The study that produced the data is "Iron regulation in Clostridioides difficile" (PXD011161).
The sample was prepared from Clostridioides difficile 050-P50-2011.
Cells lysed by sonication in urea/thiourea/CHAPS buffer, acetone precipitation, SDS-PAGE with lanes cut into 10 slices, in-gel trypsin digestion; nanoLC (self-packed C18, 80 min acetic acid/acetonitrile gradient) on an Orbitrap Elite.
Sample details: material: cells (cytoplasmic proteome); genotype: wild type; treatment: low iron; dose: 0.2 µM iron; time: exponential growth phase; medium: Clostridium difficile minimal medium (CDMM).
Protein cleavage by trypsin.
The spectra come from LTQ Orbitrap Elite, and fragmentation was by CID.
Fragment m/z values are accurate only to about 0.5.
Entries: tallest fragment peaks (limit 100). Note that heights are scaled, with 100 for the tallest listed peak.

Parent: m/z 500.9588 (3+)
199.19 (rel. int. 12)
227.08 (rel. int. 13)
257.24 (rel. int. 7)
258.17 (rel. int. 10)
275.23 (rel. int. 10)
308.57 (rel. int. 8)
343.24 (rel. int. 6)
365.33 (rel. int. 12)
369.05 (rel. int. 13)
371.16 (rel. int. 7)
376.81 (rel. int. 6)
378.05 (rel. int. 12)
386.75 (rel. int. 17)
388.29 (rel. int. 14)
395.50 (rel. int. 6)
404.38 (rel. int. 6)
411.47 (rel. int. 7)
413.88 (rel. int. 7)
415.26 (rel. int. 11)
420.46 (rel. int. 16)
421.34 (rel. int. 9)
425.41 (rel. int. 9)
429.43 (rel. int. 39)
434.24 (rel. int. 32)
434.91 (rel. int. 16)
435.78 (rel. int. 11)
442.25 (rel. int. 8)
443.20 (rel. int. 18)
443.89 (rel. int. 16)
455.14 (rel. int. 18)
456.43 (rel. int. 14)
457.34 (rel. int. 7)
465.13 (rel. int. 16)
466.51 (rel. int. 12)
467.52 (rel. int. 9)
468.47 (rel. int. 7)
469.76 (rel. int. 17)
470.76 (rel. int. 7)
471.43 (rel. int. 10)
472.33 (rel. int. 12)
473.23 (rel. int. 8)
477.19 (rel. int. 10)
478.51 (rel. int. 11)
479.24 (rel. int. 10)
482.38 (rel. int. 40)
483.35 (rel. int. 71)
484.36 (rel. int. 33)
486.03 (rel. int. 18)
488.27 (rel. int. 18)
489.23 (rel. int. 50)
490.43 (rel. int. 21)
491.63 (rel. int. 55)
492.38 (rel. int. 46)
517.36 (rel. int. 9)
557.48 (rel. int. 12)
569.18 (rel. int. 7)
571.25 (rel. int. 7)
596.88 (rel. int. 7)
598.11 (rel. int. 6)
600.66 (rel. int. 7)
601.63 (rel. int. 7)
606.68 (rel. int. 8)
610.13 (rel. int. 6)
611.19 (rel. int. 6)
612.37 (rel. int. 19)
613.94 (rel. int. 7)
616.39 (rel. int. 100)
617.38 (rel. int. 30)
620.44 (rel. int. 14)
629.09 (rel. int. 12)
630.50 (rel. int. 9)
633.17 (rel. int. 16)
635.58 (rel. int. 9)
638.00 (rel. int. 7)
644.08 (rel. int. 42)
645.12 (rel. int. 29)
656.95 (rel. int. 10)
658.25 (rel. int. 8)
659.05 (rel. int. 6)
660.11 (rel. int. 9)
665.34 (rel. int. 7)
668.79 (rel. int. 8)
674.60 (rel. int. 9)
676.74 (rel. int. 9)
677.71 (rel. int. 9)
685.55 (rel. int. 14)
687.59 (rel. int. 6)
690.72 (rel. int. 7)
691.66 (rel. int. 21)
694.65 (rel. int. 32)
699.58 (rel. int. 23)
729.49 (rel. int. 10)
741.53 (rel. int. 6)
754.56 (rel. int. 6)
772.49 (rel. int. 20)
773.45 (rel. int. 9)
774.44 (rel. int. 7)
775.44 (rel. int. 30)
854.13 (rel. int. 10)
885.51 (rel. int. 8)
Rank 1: LTKVENSLIDLQK
Match confidence: high, 99%
Other possibilities: none in contention
Chemical formula: C66H117N17O22
Error: -0.9 ppm
Bond coverage: 8 of 12
Neutral mass: 1499.855 Da
Order taken from the database: K3-V4, N6-S7, I9-D10, Q12-K13
Fragment matches: [(616.39, "y5+"), (644.08, "y11++"), (434.24, "b8-H2O++"), (694.65, "y12++"), (617.38, "y5+ iso1"), (772.49, "b7+"), (443.20, "b8++"), (386.75, "b7++"), (388.29, "y3+"), (365.33, "y6++"), (557.48, "b10++"), (275.23, "y2+"), (729.49, "y6+"), (773.45, "b7+ iso1"), (885.51, "b8+"), (442.25, "b4+"), (613.94, "b11++"), (257.24, "y2-H2O+"), (571.25, "b5+")]